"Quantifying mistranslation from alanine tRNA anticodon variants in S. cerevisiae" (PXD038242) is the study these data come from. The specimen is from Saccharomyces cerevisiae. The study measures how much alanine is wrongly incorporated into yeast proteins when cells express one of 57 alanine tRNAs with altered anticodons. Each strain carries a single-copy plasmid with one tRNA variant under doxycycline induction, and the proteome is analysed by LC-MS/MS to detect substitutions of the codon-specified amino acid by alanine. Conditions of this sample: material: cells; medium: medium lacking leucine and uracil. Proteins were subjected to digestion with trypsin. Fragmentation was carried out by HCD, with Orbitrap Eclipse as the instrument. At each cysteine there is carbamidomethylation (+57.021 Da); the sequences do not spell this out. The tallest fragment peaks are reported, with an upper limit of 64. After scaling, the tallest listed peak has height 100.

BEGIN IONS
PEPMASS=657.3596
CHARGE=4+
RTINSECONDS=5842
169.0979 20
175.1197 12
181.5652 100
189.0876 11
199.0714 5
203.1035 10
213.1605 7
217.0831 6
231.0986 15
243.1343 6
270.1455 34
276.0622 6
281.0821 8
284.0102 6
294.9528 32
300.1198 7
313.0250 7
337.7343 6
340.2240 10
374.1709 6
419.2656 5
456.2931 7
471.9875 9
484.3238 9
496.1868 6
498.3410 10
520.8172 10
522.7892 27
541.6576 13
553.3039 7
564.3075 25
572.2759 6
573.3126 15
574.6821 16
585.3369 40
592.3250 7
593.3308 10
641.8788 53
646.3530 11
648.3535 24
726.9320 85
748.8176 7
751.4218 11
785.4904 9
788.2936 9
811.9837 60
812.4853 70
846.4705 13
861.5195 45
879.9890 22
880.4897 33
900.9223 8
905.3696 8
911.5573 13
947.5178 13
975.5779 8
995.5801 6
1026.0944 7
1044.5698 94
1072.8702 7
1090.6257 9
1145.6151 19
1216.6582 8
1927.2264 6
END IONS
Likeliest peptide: DTTEETEVVK[+42.0106]K[+42.0106]LEELASRPVIR
Assignment confidence: highly likely, 90%
Mass error: +8.8 ppm | Bond coverage: 13 of 21 | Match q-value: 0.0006 | Source protein: Nucleolar protein 16 (NOP16, P40007) | Residues: 151-172 | Organism: Saccharomyces cerevisiae | Observed mass: 2625.409 Da
Explained peaks:
175.1197,y1
189.0876,a2
199.0714,b2-H2O
217.0831,b2
300.1198,b3-H2O
456.2931,y8++
484.3238,y4
520.8172,y9++
541.6576,y13+++
574.6821,y14+++
585.3369,y10++
641.8788,y11++
726.9320,y12++
788.2936,b7-H2O
811.9837,y13++
812.4853,y13++ isotope
861.5195,y14++
905.3696,b8
975.5779,y16++
1026.0944,y17++
1090.6257,y18++